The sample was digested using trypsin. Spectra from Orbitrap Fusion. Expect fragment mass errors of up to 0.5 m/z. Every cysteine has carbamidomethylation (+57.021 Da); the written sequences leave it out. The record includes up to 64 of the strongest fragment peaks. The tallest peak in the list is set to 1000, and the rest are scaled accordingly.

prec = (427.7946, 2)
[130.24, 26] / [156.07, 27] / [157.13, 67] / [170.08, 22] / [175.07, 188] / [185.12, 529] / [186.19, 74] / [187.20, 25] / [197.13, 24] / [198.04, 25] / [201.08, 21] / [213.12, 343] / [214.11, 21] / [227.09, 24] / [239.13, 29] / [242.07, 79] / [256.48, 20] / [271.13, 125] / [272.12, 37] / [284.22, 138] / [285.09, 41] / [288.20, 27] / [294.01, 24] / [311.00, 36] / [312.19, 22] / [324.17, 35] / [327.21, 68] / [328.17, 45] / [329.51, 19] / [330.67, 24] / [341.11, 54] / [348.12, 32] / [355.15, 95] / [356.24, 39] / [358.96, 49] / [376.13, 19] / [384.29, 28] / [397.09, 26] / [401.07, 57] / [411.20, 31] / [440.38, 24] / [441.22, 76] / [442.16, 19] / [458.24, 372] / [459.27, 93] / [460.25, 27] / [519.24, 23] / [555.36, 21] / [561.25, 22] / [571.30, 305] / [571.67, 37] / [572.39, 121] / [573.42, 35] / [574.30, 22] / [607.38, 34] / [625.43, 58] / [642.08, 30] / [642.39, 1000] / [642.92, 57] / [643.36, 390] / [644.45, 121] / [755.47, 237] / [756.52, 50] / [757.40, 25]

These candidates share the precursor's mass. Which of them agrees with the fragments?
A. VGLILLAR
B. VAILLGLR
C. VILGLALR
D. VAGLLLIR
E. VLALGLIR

E
Matched fragment ions of the b and y series: 4 for A, 7 for B, 6 for C, 5 for D and 10 for E.

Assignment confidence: very high, 99%
Ions assigned: 175.07 is y1+; 185.12 is a2+; 213.12 is b2+; 271.13 is y2-NH3+; 284.22 is b3+; 288.20 is y2+; 441.22 is y4-NH3+; 442.16 is y4-NH3+ M+1; 458.24 is y4+; 459.27 is y4+ M+1; 571.30 is y5+; 642.39 is y6+; 755.47 is y7+; 756.52 is y7+ M+1